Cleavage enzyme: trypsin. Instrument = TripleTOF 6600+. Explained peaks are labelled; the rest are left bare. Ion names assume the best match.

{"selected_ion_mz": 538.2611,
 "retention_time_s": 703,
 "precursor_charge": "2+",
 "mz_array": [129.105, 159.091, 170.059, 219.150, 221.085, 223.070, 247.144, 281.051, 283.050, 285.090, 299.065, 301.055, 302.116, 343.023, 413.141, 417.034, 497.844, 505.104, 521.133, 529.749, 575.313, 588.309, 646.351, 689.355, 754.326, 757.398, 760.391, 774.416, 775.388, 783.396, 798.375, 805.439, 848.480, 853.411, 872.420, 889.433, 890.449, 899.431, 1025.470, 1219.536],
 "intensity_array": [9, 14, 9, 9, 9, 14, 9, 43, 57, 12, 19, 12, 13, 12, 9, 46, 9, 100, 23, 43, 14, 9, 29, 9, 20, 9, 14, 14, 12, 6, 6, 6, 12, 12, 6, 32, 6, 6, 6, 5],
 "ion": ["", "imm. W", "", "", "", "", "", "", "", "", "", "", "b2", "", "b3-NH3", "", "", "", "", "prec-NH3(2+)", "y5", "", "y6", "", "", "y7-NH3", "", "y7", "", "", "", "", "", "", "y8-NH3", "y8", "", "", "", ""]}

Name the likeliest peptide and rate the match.
WDQAEAISR (99%)

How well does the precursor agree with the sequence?
Compared with the calculated m/z (538.2620), the error amounts to -1.6 ppm.

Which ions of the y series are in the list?
y5, y6, y7 and y8.

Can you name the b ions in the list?
b2.

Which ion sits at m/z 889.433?
The ion y8 gives the peak at m/z 889.433; it corresponds to the last 8 residues (DQAEAISR), charge 1+.